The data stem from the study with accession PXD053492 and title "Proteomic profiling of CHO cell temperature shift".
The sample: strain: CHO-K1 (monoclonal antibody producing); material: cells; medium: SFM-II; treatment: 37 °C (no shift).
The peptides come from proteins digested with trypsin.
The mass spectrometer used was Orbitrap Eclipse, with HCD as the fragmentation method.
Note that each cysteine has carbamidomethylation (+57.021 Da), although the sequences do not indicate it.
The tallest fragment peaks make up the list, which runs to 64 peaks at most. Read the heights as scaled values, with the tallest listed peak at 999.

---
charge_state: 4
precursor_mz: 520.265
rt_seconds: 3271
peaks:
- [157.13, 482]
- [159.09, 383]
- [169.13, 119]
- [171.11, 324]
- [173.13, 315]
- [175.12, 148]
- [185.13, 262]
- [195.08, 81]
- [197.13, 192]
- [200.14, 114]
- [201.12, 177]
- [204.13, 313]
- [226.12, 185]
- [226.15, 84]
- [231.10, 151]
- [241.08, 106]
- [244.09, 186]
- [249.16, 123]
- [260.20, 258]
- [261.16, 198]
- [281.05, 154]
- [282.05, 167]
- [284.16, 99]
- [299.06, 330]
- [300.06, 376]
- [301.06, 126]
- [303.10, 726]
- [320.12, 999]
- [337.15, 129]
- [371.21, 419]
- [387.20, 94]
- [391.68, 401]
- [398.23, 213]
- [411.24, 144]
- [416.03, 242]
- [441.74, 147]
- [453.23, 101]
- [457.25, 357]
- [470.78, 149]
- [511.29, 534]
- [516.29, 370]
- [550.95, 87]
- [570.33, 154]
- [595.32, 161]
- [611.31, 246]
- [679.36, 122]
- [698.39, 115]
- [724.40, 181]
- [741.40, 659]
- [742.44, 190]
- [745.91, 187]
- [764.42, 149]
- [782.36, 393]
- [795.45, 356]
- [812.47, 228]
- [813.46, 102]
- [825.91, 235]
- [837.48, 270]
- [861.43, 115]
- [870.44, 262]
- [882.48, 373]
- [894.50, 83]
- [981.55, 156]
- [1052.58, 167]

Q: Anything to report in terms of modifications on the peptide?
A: No, none.

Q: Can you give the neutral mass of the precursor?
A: Computed: 2077.031 Da. Method: (m/z − 1.00728) × 4.

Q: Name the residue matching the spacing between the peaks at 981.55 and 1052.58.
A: Observed 71.03, residue mass 71.04, matched to alanine (A).

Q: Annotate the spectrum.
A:
mz,ion
175.12,y1
411.24,y3
698.39,y6
795.45,y7
398.23,y7++
882.48,y8
441.74,y8++
981.55,y9
1052.58,y10
595.32,y11++
745.91,y14++
825.91,y15++
550.95,y15+++
861.43,y16++
185.13,b2
157.13,a2
244.09,internal AGD
284.16,internal VSP

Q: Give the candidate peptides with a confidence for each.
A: LAGDACTSLHAVSPSTVHVR
Probability: 99%
Other possibilities: none found

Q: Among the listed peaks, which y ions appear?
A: y1, y3, y6, y7, y8, y9, y10, y11, y14, y15 and y16.